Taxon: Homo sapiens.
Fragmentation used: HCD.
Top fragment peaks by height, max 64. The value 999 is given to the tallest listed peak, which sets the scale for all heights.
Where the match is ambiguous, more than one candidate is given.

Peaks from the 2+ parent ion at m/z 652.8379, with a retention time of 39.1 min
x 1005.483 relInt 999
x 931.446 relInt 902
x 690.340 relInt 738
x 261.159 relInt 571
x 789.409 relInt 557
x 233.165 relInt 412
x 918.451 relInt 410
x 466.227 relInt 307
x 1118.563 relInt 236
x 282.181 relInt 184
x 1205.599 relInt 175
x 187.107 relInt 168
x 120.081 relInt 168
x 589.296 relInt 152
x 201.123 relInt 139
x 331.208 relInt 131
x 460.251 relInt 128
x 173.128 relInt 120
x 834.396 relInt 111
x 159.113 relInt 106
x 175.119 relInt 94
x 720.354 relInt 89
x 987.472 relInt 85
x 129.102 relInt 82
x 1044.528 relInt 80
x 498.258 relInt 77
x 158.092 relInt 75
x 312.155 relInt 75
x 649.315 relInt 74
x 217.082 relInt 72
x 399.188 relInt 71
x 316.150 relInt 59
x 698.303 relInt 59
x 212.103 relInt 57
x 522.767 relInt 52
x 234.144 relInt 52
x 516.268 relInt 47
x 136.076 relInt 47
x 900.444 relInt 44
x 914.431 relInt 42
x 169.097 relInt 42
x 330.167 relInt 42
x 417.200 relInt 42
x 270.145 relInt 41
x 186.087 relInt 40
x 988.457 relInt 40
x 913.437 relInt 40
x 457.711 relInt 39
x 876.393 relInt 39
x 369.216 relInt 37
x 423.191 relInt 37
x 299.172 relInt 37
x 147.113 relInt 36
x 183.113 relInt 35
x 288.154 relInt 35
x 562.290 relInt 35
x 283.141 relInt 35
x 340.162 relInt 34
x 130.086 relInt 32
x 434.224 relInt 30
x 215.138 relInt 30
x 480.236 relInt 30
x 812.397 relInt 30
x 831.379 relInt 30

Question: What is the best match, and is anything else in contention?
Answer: VSLSEVTEEGVR [confident, 99%]

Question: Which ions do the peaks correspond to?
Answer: 158.09: y1-NH3, 159.11: a2, 169.10: b2-H2O, 173.13: internal SL-CO, 175.12: y1, 183.11: internal SL-H2O, 187.11: b2, 201.12: internal SL, 217.08: internal SE, 270.15: internal SLS-H2O, 282.18: b3-H2O, 288.15: internal SLS, 312.16: internal LSE-H2O, 316.15: internal SEV, 330.17: internal LSE, 331.21: y3, 369.22: b4-H2O, 417.20: internal SLSE, 460.25: y4, 498.26: b5-H2O, 516.27: b5, 589.30: y5, 690.34: y6, 789.41: y7, 900.44: y8-H2O, 918.45: y8, 987.47: y9-H2O, 988.46: y9-NH3, 1005.48: y9, 1118.56: y10, 1205.60: y11

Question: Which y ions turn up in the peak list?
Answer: y1, y3, y4, y5, y6, y7, y8, y9, y10 and y11.

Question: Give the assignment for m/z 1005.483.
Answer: The ion y9 accounts for m/z 1005.483: the last 9 residues (SEVTEEGVR), charge 1+.

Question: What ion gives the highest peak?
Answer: m/z 1005.483 is y9: the last 9 residues (SEVTEEGVR), charge 1+.

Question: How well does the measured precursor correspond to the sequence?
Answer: The theoretical m/z is 652.8383, which gives an error of -0.5 ppm.